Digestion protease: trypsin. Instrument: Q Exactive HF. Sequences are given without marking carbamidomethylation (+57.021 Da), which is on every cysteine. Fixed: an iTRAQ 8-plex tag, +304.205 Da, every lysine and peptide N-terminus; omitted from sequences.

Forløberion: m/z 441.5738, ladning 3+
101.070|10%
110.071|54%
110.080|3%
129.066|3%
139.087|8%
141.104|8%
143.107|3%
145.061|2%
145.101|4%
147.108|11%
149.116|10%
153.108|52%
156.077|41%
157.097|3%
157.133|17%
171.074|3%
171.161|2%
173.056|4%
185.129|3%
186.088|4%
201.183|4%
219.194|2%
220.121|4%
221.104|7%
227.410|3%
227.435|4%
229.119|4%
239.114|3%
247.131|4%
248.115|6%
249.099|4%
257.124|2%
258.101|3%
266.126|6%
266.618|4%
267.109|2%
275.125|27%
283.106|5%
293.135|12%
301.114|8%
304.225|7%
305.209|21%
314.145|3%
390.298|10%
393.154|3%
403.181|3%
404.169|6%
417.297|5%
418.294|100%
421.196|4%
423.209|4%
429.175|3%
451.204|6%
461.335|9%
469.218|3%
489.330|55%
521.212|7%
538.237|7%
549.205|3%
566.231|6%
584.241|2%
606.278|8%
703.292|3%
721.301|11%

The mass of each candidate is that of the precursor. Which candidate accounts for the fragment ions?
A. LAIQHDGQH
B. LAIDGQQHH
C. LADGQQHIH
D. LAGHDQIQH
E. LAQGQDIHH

Answer: B

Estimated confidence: 0.99
Identified fragments: immonium Q (101.070) | immonium H (110.071) | int. DG-CO (145.061) | y1 (156.077) | int. AI-CO (157.133) | int. DG (173.056) | int. AI (185.129) | int. GQ (186.088) | int. ID (229.119) | int. QQ (257.124) | int. QH (266.126) | y4-NH3++ (266.618) | y4++ (275.125) | y2 (293.135) | int. DGQ (301.114) | int. GQQ (314.145) | a1 (390.298) | y3-H2O (403.181) | y3-NH3 (404.169) | b1 (418.294) | y3 (421.196) | int. DGQQ (429.175) | int. GQQH (451.204) | a2 (461.335) | b2 (489.330) | y5 (606.278) | y6-H2O (703.292) | y6 (721.301)